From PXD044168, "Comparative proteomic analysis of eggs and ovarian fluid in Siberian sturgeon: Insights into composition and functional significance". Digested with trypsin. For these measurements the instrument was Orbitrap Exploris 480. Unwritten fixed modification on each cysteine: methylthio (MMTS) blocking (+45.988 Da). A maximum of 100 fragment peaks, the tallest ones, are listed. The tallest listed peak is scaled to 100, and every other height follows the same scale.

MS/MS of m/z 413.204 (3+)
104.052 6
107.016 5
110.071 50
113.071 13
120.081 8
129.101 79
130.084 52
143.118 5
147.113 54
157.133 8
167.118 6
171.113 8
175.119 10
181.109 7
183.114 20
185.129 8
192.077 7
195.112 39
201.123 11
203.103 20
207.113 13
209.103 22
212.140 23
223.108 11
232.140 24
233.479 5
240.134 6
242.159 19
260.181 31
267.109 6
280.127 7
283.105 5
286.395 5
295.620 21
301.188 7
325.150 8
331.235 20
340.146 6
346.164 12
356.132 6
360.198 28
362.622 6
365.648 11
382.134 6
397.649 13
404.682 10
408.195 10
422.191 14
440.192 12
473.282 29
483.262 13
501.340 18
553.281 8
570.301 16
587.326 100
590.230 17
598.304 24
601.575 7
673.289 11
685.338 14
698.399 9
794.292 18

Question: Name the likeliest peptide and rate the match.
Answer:
1. AHHEDM[Oxidation]GLALK [99%]

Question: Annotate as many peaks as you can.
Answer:
imm M 104.05
imm H 110.07
y1-H2O+ 129.10
y1-NH3+ 130.08
y1+ 147.11
a2+ 181.11
b2+ 209.10
b5++ 295.62
y3+ 331.24
b3+ 346.16
internal-HED 382.13
b7++ 397.65
y5+ 501.34
b5+ 590.23
b7+ 794.29